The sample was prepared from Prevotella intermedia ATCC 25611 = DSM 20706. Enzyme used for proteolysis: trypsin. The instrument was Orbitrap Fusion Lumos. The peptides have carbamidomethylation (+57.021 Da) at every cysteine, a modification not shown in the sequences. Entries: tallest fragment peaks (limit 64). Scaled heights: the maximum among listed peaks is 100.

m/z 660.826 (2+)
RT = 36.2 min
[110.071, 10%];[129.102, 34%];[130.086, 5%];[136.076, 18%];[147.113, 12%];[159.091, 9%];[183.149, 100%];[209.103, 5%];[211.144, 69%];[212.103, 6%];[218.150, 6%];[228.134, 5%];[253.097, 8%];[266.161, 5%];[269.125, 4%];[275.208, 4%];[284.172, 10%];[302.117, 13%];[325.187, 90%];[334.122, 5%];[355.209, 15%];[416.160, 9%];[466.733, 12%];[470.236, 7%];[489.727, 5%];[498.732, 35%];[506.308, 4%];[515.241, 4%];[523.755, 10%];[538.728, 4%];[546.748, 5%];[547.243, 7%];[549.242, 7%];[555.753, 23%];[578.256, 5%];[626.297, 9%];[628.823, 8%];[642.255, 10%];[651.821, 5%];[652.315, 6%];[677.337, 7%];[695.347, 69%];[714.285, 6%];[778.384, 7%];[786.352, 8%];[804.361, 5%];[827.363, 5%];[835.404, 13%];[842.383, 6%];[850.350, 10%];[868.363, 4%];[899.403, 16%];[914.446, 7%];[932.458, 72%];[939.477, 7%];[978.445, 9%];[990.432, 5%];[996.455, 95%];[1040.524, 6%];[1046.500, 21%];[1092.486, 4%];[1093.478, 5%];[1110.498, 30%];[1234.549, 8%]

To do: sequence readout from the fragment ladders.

Precursor record: m/z 660.826 | charge 2+ | neutral mass 1319.637 Da.

y ladder, read from the C-terminal end, beginning with water plus a proton (19.018):
y1 147.113: +128.095 = K
y2 284.172: +137.059 = H
y3 355.209: +71.037 = A
y4 470.236: +115.027 = D
y6 695.347: +225.111 = a gap that may be P + Q (this step gives no order)
y7 842.383: +147.036 = M(+15.99)
y8 899.403: +57.020 = G
y9 996.455: +97.052 = P
y10 1110.498: +114.043 = N
Taking the last y ion from MH+ leaves 210.15 = a gap that may be L/I + P (this step gives no order)

b ladder (N-terminus first), start = proton (1.007):
b2 211.144: +210.137 = a gap that may be L/I + P (this step gives no order)
b3 325.187: +114.043 = N
b ion 626.297: +301.110 = a gap that may be D + W (this step gives no order)

That gives (210.137 Da)NPGM(+15.99)(225.111 Da)DAHK; these steps do not settle the rest.

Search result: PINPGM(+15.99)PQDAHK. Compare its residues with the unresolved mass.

Gap 210.137 -> PI (210.137)
Gap 225.111 -> PQ (225.111)
The whole peptide comes to 1319.629 Da, against 1319.637 measured.

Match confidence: probable
Peak assignments:
m/z 147.113: y1
m/z 284.172: y2
m/z 355.209: y3
m/z 470.236: y4
m/z 695.347: y6
m/z 842.383: y7
m/z 899.403: y8
m/z 996.455: y9
m/z 498.732: y9 2+
m/z 1110.498: y10
m/z 555.753: y10 2+
m/z 211.144: b2
m/z 325.187: b3
m/z 626.297: b6
m/z 129.102: y1-H2O
m/z 130.086: y1-NH3
m/z 266.161: y2-H2O
m/z 677.337: y6-H2O
m/z 778.384: y7-CH4SO
m/z 835.404: y8-CH4SO
m/z 932.458: y9-CH4SO
m/z 978.445: y9-H2O
m/z 466.733: y9-CH4SO 2+
m/z 489.727: y9-H2O 2+
m/z 1046.500: y10-CH4SO
m/z 1092.486: y10-H2O
m/z 1093.478: y10-NH3
m/z 523.755: y10-CH4SO 2+
m/z 546.748: y10-H2O 2+
m/z 547.243: y10-NH3 2+
m/z 183.149: a2
m/z 628.823: precursor-CH4SO 2+
m/z 651.821: precursor-H2O 2+
m/z 652.315: precursor-NH3 2+
m/z 209.103: internal AH
m/z 212.103: internal NP
m/z 228.134: internal IN
m/z 269.125: internal NPG
m/z 302.117: internal PGM(+15.99)
m/z 416.160: internal NPGM(+15.99)
m/z 549.242: internal PQDAH
m/z 642.255: internal PGM(+15.99)PQD
m/z 110.071: immonium H